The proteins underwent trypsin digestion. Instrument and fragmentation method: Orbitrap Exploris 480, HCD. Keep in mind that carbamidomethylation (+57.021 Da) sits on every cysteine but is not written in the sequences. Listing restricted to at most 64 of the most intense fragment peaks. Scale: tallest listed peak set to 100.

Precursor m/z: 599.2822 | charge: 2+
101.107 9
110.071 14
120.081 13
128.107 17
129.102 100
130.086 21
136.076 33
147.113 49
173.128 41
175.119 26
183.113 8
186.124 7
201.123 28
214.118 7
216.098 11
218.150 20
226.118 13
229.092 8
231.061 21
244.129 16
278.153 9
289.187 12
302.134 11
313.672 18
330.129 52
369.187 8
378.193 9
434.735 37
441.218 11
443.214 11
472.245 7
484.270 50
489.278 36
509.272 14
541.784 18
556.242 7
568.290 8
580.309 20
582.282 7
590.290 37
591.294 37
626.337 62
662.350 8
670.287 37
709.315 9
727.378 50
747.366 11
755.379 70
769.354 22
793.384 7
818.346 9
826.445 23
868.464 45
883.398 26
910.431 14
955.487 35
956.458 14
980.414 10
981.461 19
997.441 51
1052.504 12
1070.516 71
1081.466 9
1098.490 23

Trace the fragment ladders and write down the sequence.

From precursor m/z 599.2822 and charge 2+, the neutral mass comes to 1196.550 Da.

y ladder, read from the C-terminal end, beginning with water plus a proton (19.018):
y1 147.113: +128.095 = K
y2 278.153: +131.040 = M
y3 441.218: +163.065 = Y
y4 556.242: +115.024 = D
y5 670.287: +114.045 = N
y6 769.354: +99.067 = V
y7 883.398: +114.044 = N
y8 997.441: +114.043 = N
y9 1098.490: +101.049 = T
Going from the last y ion to the whole peptide (MH+): 99.07 = V

Sequence matched: VTNNVNDYMK (theoretical mass 1196.550 Da).

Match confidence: near certain, 99%
Peak annotations: imm(K) 101.107, y1-H2O 129.102, y1-NH3 130.086, imm(Y) 136.076, y1 147.113, a2 173.128, b2-H2O 183.113, b2 201.123, y2 278.153, y3 441.218, y4 556.242, y5 670.287, y6 769.354, y7 883.398, y8-NH3 980.414, y8 997.441, y9-NH3 1081.466, y9 1098.490
Looks chimeric with: KDEVFAGYAAK/2 at m/z 599.81, with y2 218.150, b2 244.129, y3 289.187, y5 509.272, y6 580.309, y7 727.378, b7 747.366, y8 826.445, b8 910.431, y9 955.487, b9 981.461, b10 1052.504, y10 1070.516